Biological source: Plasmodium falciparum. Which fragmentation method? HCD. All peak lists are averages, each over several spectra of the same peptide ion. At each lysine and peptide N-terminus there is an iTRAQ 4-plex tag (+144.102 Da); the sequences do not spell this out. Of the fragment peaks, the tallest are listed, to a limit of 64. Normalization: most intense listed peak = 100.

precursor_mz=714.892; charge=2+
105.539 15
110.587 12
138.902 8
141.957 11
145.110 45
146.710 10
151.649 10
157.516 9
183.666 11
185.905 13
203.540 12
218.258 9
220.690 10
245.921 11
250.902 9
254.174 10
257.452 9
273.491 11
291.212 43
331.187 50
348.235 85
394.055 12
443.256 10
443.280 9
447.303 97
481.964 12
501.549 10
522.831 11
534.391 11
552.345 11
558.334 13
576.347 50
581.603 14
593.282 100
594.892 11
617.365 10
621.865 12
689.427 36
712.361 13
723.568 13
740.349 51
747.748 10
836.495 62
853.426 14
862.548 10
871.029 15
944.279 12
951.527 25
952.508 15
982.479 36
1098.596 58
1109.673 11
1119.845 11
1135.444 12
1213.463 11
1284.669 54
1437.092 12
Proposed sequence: WFDFIEVGK
How sure: 0.99
PTMs: only the fixed ones | Calculated mass: 1427.7693 Da
Fragment assignments:
291.21	y1
348.24	y2
447.30	y3
576.35	y4
689.43	y5
836.50	y6
951.53	y7
1098.60	y8
331.19	b1
593.28	b3
740.35	b4
853.43	b5
982.48	b6
558.33	y4-H2O
712.36	a4
145.11	intact tag